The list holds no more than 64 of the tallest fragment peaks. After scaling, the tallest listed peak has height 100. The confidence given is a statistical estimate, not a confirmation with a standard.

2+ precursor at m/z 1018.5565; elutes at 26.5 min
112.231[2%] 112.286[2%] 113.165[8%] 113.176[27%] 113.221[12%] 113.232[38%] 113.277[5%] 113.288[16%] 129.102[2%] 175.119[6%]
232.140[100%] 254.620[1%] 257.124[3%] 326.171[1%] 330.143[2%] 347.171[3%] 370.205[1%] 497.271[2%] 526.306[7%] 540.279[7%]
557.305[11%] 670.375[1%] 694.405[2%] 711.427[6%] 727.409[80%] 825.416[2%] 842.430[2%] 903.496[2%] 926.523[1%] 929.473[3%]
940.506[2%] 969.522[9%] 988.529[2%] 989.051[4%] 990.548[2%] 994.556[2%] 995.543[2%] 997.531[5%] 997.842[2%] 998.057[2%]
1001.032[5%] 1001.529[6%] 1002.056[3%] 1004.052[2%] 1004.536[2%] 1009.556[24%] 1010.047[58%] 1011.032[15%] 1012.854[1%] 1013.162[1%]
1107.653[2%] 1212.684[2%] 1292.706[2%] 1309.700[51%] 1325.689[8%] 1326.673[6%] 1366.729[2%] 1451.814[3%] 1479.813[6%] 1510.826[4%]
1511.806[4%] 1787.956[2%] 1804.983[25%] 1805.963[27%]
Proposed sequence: GQALRGKPWISDGIPIDGR, 99%
Modifications: none
Intensity explained: 65%
Bond coverage: 13 of 18
Order taken from the database: G1-A3, G6-K7, P8-W9, P15-I16
Explained peaks:
175.119  y1
232.140  y2
257.124  b3
326.171  int(PID)
330.143  y3-NH3
347.171  y3
370.205  b4
526.306  b5
540.279  y5-NH3
557.305  y5
694.405  b7-NH3
711.427  b7
727.409  y7
825.416  y8-NH3
842.430  y8
929.473  y9
994.556  b9
1009.556  p-H2O++
1010.047  p-NH3++
1107.653  b10
1309.700  b12
1325.689  y12
1366.729  b13
1451.814  a14
1479.813  b14
1510.826  y14
1787.956  b17-NH3
1804.983  b17

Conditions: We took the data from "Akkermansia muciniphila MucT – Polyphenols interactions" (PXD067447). Taxon: Akkermansia muciniphila ATCC BAA-835. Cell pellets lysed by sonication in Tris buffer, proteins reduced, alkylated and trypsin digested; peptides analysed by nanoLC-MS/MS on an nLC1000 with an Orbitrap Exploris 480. Conditions of this sample: strain: MucT (ATCC BAA-835); material: cells; medium: basal medium; treatment: vehicle control; time: 12 h. Peptides were produced with trypsin as the protease. For these measurements the instrument was Orbitrap Exploris 480 and fragmentation was done by HCD.